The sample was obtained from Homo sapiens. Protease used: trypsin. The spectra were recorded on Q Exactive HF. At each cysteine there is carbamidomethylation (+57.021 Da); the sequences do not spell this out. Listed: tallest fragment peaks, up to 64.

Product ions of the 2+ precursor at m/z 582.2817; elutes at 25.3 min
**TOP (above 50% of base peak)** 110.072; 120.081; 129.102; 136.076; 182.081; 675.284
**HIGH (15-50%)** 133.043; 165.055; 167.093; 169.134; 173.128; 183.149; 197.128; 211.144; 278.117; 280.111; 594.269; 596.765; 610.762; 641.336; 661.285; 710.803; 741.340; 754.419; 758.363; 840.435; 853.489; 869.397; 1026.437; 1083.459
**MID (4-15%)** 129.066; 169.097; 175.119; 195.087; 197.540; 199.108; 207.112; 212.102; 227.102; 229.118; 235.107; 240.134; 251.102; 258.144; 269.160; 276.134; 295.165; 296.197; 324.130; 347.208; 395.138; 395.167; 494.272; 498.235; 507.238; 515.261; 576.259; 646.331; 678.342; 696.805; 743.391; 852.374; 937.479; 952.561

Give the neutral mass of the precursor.
Take the m/z, subtract 1.00728, multiply what remains by 2, and you get 1162.549 Da.

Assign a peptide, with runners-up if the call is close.
#1 KAFCSFQIY [0.99]

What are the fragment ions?
120.081 → F immonium
136.076 → Y immonium
182.081 → y1
869.397 → b7
741.340 → b6
594.269 → b5
133.043 → C(cam) immonium
295.165 → y2
852.374 → b7-NH3
576.259 → b5-H2O
507.238 → b4
395.138 → int(FCS)
347.208 → b3